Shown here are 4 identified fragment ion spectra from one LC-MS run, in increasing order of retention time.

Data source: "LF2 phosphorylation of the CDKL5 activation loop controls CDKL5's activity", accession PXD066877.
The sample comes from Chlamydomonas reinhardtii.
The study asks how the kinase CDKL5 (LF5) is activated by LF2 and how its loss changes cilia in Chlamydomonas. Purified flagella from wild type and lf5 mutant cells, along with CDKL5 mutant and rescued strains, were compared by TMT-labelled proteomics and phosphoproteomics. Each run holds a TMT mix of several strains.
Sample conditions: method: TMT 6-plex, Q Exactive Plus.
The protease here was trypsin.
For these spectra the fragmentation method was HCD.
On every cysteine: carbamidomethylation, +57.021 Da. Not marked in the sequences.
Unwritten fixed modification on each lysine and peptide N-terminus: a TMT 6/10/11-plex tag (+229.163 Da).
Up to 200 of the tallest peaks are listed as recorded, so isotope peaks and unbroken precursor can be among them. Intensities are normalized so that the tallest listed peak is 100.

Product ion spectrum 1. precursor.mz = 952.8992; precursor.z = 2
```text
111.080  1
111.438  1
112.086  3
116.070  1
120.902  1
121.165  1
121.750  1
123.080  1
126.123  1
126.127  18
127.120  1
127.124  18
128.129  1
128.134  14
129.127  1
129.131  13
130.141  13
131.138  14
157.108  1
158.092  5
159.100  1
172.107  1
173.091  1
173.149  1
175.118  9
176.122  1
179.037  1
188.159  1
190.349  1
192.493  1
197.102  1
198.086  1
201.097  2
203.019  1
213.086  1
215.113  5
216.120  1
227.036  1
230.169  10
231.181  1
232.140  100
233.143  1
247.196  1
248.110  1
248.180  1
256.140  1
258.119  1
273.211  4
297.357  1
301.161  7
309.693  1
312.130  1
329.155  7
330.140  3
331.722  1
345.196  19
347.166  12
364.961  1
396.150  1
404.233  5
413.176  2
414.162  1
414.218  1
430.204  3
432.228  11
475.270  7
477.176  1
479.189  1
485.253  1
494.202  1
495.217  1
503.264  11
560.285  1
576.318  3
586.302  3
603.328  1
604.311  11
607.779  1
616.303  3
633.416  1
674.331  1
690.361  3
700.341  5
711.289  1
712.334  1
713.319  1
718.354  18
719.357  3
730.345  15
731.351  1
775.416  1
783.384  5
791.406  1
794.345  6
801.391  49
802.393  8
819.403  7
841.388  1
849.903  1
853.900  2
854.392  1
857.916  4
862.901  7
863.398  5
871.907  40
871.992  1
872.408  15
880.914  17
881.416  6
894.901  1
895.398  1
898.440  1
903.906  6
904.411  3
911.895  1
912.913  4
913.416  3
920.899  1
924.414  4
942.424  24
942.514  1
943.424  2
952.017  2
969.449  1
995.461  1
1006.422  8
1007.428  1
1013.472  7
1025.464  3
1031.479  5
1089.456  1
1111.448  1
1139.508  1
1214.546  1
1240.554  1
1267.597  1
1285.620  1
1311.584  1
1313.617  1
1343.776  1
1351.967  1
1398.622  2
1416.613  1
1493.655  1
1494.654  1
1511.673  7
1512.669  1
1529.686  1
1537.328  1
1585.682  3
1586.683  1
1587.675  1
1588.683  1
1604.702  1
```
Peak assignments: 232.140: y2; 801.391: b6-H2O; 345.196: b1; 127.124: tag reporter; 718.354: b5; 126.127: tag reporter; 128.134: tag reporter; 131.138: tag reporter; 130.141: tag reporter; 129.131: tag reporter; 347.166: y3; 432.228: b2; 604.311: b4; 503.264: b3; 230.169: intact tag; 175.118: y1; 802.393: b6-H2O isotope; 1013.472: b8-H2O; 475.270: a3; 329.155: y3-H2O; 819.403: b6; 903.906: p-H3PO4++; 1031.479: b8; 700.341: b5-H2O; 404.233: a2; 158.092: y1-NH3; 215.113: y2-NH3; 586.302: b4-H2O; 430.204: y4-CH4SO; 904.411: p-H3PO4++ isotope; 330.140: y3-NH3; 112.086: imm. R-NH3; 690.361: a5; 576.318: a4; 719.357: b5 isotope; 1089.456: y10-H3PO4; 920.899: p-CH4SO++; 1313.617: b11-H3PO4; 233.143: y2 isotope; 791.406: a6; 485.253: b3-H2O; 1214.546: b10-H3PO4; 477.176: y4-NH3; 173.091: internal AT; 494.202: y4; 898.440: b7-H2O; 157.108: y1-H2O; 213.086: internal PD; 127.120: tag reporter; 414.218: b2-H2O; 128.129: tag reporter; 126.123: tag reporter; 129.127: tag reporter; 176.122: y1 isotope
Putative IDs:
1. DSATNTPDNS[Phospho]VM[Oxidation]N[Deamidated]GR [0.90]

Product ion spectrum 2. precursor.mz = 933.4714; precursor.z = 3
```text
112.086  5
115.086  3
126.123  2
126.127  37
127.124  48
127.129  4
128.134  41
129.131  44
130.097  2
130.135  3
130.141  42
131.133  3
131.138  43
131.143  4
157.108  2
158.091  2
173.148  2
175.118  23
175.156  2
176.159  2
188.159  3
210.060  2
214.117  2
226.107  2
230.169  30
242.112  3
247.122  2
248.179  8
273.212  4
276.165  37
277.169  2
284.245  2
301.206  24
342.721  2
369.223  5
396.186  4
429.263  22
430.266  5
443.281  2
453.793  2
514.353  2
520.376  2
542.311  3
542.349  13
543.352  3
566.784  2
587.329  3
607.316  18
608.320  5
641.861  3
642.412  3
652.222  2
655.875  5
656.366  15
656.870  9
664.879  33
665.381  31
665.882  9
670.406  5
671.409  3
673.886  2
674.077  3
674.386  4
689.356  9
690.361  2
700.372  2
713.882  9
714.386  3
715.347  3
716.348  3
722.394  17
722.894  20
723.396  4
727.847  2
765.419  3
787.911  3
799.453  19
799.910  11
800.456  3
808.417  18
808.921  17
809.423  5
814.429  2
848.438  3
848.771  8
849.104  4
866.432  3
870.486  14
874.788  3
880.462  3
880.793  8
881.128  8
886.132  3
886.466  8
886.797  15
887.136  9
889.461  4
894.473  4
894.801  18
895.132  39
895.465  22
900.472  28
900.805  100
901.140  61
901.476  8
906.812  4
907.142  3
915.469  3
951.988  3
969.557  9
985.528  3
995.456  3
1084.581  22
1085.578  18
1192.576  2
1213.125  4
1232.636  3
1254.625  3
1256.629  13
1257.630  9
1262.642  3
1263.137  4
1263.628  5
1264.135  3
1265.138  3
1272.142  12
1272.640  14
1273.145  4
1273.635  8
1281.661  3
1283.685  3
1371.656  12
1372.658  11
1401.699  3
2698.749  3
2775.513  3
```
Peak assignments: 900.805: p-H3PO4+++ isotope; 901.140: p-H3PO4+++ 2nd isotope; 127.124: tag reporter; 129.131: tag reporter; 131.138: tag reporter; 130.141: tag reporter; 128.134: tag reporter; 276.165: y2; 126.127: tag reporter; 664.879: y10-H3PO4++; 665.381: y10-H3PO4++ isotope; 230.169: intact tag; 900.472: p-H3PO4+++; 301.206: b1; 175.118: y1; 1084.581: b8; 429.263: b2; 722.894: y11-H3PO4++ isotope; 799.453: b5; 1085.578: b8 isotope; 808.417: y13-H3PO4++; 808.921: y13-H3PO4++ isotope; 722.394: y11-H3PO4++; 870.486: b6; 1256.629: b10; 542.349: b3; 1371.656: b11; 1372.658: b11 isotope; 665.882: y10-H3PO4++ 2nd isotope; 1257.630: b10 isotope; 969.557: b7; 689.356: y6; 901.476: p-H3PO4+++ 3rd isotope; 670.406: b4; 112.086: imm. R-NH3; 809.423: y13-H3PO4++ 2nd isotope; 430.266: b2 isotope; 131.143: tag reporter; 127.129: tag reporter; 723.396: y11-H3PO4++ 2nd isotope; 273.212: a1; 671.409: b4 isotope; 642.412: a4; 800.456: b5 isotope; 915.469: y15-H3PO4++; 131.133: tag reporter; 543.352: b3 isotope; 130.135: tag reporter; 514.353: a3; 277.169: y2 isotope; 126.123: tag reporter; 690.361: y6 isotope; 157.108: y1-H2O; 158.091: y1-NH3
Putative IDs:
1. AQLQEAVDGDDGS[Phospho]KRGVQETR as its M+1 isotope [0.99]

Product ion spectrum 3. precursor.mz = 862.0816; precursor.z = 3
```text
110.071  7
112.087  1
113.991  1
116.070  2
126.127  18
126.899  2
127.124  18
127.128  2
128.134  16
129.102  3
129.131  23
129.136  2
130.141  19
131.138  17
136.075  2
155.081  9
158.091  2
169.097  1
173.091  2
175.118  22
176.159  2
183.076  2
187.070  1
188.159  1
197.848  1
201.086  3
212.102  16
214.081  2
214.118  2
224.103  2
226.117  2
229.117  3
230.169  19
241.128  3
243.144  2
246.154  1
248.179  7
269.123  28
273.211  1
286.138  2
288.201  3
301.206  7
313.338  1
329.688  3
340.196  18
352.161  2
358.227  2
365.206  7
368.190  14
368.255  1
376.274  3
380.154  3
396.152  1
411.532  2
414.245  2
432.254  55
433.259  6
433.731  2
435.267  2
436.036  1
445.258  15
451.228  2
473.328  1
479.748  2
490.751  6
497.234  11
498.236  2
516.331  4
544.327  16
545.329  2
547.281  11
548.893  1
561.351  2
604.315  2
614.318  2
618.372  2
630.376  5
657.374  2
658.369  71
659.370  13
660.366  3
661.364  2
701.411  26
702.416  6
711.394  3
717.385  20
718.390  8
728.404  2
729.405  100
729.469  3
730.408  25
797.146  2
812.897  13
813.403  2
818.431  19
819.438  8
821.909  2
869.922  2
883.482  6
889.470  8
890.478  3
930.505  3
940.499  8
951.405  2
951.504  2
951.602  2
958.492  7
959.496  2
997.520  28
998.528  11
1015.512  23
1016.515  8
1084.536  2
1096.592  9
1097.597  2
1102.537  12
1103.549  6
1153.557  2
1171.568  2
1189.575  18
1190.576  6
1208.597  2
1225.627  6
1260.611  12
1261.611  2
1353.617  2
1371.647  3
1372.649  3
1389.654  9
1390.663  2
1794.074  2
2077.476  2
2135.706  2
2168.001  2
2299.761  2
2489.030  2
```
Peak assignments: 729.405: b6; 658.369: b5; 432.254: y4; 997.520: b10; 269.123: internal PGGG; 701.411: a6; 730.408: b6 isotope; 129.131: tag reporter; 1015.512: y11-H3PO4; 175.118: y1; 717.385: y7; 230.169: intact tag; 130.141: tag reporter; 818.431: y8; 127.124: tag reporter; 126.127: tag reporter; 1189.575: y13-H3PO4; 131.138: tag reporter; 128.134: tag reporter; 544.327: b4; 212.102: internal PGG; 445.258: b3; 368.190: internal PGGGV; 659.370: b5 isotope; 1260.611: y14-H3PO4; 1102.537: y12-H3PO4; 998.528: b10 isotope; 547.281: y5; 497.234: internal PGGGVE; 155.081: internal PG; 1096.592: b11; 1389.654: y15-H3PO4; 819.438: y8 isotope; 889.470: y9; 1016.515: y11-H3PO4 isotope; 940.499: b9; 718.390: y7 isotope; 301.206: b1; 958.492: y10-H3PO4; 883.482: b8; 702.416: a6 isotope; 1225.627: b12; 1190.576: y13-H3PO4 isotope; 433.259: y4 isotope; 1103.549: y12-H3PO4 isotope; 630.376: a5; 516.331: a4; 229.117: internal VE; 201.086: internal EA; 288.201: y2; 711.394: b6-H2O; 890.478: y9 isotope; 358.227: b2; 959.496: y10-H3PO4 isotope; 1390.663: y15-H3PO4 isotope; 183.076: internal EA-H2O; 1097.597: b11 isotope; 1208.597: b12-NH3; 545.329: b4 isotope; 129.136: tag reporter; 286.138: internal GVE; 127.128: tag reporter; 214.118: internal VN; 226.117: internal APG; 158.091: y1-NH3; 1261.611: y14-H3PO4 isotope; 498.236: internal PGGGVE isotope; 414.245: y4-H2O; 479.748: y10-H3PO4++; 173.091: internal AT; 169.097: internal AP; 273.211: a1; 112.087: imm. R-NH3
Putative IDs:
1. AGSVNAPGGGVEASSGS[Phospho]ATGLDGSLR as its M+1 isotope [0.99]

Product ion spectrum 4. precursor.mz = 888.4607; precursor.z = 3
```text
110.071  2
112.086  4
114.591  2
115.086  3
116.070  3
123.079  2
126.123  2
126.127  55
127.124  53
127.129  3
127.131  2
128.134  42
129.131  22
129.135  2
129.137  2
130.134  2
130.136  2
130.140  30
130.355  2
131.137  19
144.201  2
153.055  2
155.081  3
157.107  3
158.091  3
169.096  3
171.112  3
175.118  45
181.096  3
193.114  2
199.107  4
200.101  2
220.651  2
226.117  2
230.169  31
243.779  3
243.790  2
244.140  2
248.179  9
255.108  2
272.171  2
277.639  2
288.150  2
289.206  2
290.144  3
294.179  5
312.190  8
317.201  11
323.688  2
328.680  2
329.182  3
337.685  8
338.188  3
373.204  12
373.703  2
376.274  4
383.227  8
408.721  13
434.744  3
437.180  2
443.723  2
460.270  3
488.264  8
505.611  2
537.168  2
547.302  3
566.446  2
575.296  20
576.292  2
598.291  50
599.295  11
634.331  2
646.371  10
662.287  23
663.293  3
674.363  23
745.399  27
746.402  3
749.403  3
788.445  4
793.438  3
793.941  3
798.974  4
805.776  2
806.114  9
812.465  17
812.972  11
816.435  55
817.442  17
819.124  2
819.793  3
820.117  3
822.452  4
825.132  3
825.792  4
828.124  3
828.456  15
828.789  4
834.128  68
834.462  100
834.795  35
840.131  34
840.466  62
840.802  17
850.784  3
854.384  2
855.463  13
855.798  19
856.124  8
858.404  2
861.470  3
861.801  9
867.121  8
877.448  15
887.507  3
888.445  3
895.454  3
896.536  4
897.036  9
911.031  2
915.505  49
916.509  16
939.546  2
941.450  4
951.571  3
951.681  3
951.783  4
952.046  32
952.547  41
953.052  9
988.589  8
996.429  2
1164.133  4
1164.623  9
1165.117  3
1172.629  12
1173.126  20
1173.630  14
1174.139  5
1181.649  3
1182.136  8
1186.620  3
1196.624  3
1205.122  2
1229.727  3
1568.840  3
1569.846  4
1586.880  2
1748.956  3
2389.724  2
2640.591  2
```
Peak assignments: 126.127: tag reporter; 816.435: b7; 127.124: tag reporter; 598.291: y5-CH4SO; 915.505: b8; 175.118: y1; 128.134: tag reporter; 952.547: b18-H3PO4++ isotope; 952.046: b18-H3PO4++; 230.169: intact tag; 130.140: tag reporter; 745.399: b6; 662.287: y5; 674.363: b5; 129.131: tag reporter; 575.296: b4; 855.798: p-H3PO4+++ isotope; 131.137: tag reporter; 812.465: b15++; 817.442: b7 isotope; 916.509: b8 isotope; 855.463: p-H3PO4+++; 599.295: y5-CH4SO isotope; 317.201: b1; 812.972: b15++ isotope; 646.371: a5; 953.052: b18-H3PO4++ 2nd isotope; 383.227: internal PTLA; 312.190: internal PTL; 488.264: b3; 294.179: internal PTL-H2O; 112.086: imm. R-NH3; 941.450: y8-H3PO4; 788.445: a7; 547.302: a4; 158.091: y1-NH3; 663.293: y5 isotope; 127.129: tag reporter; 887.507: a8; 329.182: internal SVAA; 290.144: y2; 460.270: a3; 746.402: b6 isotope; 157.107: y1-H2O; 634.331: y11-H3PO4++; 129.137: tag reporter; 130.134: tag reporter; 129.135: tag reporter; 127.131: tag reporter; 437.180: y3; 126.123: tag reporter; 289.206: a1; 130.136: tag reporter
Putative IDs:
1. SGNSVAAVPTLALGRPVT[Phospho]PQM[Oxidation]DR as its M+1 isotope [0.99]